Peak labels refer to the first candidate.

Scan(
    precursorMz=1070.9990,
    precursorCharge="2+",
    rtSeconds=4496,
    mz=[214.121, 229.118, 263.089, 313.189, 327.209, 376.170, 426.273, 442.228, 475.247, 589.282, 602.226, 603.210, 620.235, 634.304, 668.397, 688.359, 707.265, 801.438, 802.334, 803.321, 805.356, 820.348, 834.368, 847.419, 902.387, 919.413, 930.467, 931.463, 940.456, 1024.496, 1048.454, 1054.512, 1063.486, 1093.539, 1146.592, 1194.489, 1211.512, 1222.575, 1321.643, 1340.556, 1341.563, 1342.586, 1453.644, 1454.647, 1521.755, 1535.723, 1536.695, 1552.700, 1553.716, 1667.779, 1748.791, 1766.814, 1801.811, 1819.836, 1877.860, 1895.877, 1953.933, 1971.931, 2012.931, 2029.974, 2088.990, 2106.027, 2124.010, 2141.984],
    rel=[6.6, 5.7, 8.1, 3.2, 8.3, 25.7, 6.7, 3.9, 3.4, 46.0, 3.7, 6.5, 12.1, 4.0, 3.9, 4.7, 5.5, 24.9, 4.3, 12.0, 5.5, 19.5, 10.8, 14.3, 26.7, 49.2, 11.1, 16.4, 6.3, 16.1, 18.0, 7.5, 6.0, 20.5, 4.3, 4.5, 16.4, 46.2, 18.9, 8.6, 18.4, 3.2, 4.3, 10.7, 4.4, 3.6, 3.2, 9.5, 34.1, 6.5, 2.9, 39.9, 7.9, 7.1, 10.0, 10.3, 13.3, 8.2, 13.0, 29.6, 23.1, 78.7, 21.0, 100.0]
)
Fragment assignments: 229.118 VE internal; 263.089 y2; 376.170 y3; 426.273 LVNV internal; 442.228 NVID internal; 475.247 y4; 589.282 y5; 602.226 b5-18; 603.210 b5-17; 620.235 b5; 688.359 y6; 707.265 b6; 801.438 y7; 802.334 b7-18; 803.321 b7-17; 820.348 b7; 902.387 b8-17; 919.413 b8; 930.467 y8; 1048.454 b9; 1093.539 y9; 1194.489 b10-17; 1211.512 b10; 1222.575 y10; 1321.643 y11; 1340.556 b11; 1453.644 b12; 1521.755 y13; 1552.700 b13; 1748.791 b15-17
Peptide candidates:
1) EDNNFSLVEYELVNVIDE	high
Mods: none
Chemical formula: C94H141N21O36
Theoretical neutral mass: 2139.9848 Da
Precursor error: -0.6 ppm
Cleavages seen: 12 of 17
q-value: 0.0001
Order not fixed by the main ion series: E1-F5, D17-E18

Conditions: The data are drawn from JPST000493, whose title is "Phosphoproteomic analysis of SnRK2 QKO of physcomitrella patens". The study looks for phosphoproteins that act downstream of SnRK2 protein kinases in abscisic acid (ABA) signalling in the moss Physcomitrella patens. Phosphoproteomes of a SnRK2 quadruple knockout mutant were measured by label-free LC-MS/MS, presumably alongside wild type. Recorded for this sample: organism: Physcomitrella patens. Digest: trypsin. MS used: TripleTOF 5600.